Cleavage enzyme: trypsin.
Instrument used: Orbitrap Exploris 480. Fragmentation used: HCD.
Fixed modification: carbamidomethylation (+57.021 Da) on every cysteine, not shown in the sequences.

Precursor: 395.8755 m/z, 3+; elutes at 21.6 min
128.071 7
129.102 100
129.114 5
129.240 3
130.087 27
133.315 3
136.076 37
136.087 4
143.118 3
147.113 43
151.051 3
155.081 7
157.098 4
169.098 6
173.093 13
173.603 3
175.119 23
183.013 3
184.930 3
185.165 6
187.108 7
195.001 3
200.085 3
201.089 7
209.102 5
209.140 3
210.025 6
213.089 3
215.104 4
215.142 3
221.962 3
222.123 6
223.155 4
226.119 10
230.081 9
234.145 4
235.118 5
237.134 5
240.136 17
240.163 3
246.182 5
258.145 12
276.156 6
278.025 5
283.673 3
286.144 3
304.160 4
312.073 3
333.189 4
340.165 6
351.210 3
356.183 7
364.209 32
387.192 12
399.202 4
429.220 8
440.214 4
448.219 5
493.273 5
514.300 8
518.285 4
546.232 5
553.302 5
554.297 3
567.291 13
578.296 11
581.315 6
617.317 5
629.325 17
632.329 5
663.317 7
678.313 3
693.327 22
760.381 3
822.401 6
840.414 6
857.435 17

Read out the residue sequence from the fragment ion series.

Precursor at m/z 395.8755 and 3+, hence neutral mass 1184.605 Da.

y series (read from the C-terminus; start 19.018, water plus a proton):
y1 147.113: +128.095 = K
y2 276.156: +129.043 = E
y4 518.285: +242.129 = a gap that could be E + L/I, or K + N
y5 632.329: +114.044 = N
y6 760.381: +128.052 = Q
y7 857.435: +97.054 = P
What remains between the final y ion and the whole peptide (MH+)? 328.18 = a gap of unknown composition

b ladder from the N-terminus, baseline proton = 1.007:
b2 201.089: +200.082 = a gap that could be A + E
b? 554.297: +353.208 = a gap of unknown composition

Between the cleavages of b 201.089 and y 857.435, by the precursor mass: 128.10 = K

Result: [gap 200.082]KPQN[gap 242.129]EK, incomplete where a mass is shown.

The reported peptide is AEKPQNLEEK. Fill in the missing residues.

200.082 = AE (calculated 200.080)
242.129 = LE (calculated 242.127)
Total: 1184.604 Da calculated, 1184.605 Da from the precursor.

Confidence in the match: 99%
Labelled peaks: 129.102 = y1-H2O | 130.087 = y1-NH3 | 147.113 = y1 | 173.093 = a2 | 201.089 = b2 | 258.145 = y2-H2O | 276.156 = y2 | 340.165 = internal PQN | 387.192 = y3-H2O | 429.220 = y7 2+ | 493.273 = y8 2+ | 518.285 = y4 | 554.297 = b5 | 632.329 = y5 | 760.381 = y6 | 840.414 = y7-NH3 | 857.435 = y7